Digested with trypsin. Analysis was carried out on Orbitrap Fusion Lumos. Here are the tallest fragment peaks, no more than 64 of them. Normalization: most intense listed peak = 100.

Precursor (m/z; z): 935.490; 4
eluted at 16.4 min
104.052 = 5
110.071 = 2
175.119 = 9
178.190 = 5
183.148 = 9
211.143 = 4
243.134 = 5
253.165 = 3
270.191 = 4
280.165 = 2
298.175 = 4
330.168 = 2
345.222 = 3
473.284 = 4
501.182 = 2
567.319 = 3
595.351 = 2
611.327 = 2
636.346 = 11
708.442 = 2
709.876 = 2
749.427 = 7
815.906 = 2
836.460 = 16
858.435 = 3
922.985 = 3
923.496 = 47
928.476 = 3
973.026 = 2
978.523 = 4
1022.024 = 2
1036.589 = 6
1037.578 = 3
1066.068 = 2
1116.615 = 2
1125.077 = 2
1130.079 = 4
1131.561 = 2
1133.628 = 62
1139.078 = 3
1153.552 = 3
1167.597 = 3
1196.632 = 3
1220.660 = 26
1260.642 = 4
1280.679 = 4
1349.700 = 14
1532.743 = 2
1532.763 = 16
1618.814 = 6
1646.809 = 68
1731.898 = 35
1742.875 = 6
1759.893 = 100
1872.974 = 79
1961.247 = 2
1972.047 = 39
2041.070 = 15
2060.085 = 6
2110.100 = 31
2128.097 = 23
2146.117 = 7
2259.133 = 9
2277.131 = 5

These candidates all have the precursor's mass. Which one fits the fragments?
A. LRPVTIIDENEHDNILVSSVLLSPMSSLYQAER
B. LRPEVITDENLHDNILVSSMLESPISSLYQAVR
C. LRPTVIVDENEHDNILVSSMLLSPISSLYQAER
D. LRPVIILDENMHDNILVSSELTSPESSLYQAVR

B, which is LRPEVITDENLHDNILVSSMLESPISSLYQAVR. The matched b and y ions number 9 for A, 24 for B, 2 for C and 8 for D.

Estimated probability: 99%
Ion assignments: imm M at 104.052; imm H at 110.071; y1+ at 175.119; int PI-CO at 183.148; int PI at 211.143; int LE at 243.134; b2-NH3+ at 253.165; b2+ at 270.191; int SPI-H2O at 280.165; int SPI at 298.175; int ITD at 330.168; y3+ at 345.222; y4+ at 473.284; y10++ at 567.319; b5+ at 595.351; y5+ at 636.346; b6+ at 708.442; y6+ at 749.427; y7+ at 836.460; y8+ at 923.496; b16-NH3++ at 928.476; b20-H2O++ at 1130.079; y10+ at 1133.628; b20++ at 1139.078; b10+ at 1167.597; y11+ at 1220.660; b11+ at 1280.679; y12+ at 1349.700; b13+ at 1532.763; a14+ at 1618.814; b14+ at 1646.809; a15+ at 1731.898; b15-NH3+ at 1742.875; b15+ at 1759.893; b16+ at 1872.974; b17+ at 1972.047; b18-H2O+ at 2041.070; b19-H2O+ at 2128.097; b19+ at 2146.117; b20-H2O+ at 2259.133; b20+ at 2277.131